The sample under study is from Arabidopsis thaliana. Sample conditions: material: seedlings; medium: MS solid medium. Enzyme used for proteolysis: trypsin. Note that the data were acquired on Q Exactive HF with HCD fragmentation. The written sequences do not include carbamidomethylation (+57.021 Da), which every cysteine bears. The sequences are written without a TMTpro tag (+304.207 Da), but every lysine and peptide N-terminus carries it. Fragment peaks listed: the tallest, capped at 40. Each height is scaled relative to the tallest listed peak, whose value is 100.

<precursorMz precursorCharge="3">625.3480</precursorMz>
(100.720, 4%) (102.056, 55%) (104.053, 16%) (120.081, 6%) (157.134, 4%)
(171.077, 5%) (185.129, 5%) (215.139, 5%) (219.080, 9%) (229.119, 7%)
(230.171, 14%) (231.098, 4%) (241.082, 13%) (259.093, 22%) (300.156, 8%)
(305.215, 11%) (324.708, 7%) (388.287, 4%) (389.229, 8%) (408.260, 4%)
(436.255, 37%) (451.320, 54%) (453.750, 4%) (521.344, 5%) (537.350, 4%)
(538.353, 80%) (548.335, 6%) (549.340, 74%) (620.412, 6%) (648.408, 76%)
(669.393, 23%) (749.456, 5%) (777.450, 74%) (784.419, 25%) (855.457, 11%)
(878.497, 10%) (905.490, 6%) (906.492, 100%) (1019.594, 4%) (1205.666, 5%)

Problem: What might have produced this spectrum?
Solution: MLVEELADMSK
ID confidence: almost certain, 99%
Competing matches: n/a

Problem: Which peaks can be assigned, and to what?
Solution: E immonium (102.06), M immonium (104.05), LA-CO internal (157.13), LA internal (185.13), MS internal (219.08), VE internal (229.12), EE-CO internal (231.10), EE-H2O internal (241.08), EE internal (259.09), LAD internal (300.16), whole tag (305.22), a1 (408.26), b1 (436.26), y1 (451.32), a2 (521.34), y2 (538.35), b2 (549.34), a3 (620.41), b3 (648.41), y3 (669.39), a4 (749.46), b4 (777.45), y4 (784.42), y5 (855.46), a5 (878.50), b5 (906.49)

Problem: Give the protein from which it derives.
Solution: Uncharacterized protein (C24_LOCUS20762, A0A5S9Y0X2), residues 448 to 458; number of other genes with the same peptide: 5.

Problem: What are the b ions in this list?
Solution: b1, b2, b3, b4 and b5.

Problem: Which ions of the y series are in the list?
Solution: y1, y2, y3, y4 and y5.

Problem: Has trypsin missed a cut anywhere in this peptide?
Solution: Missed sites: 0.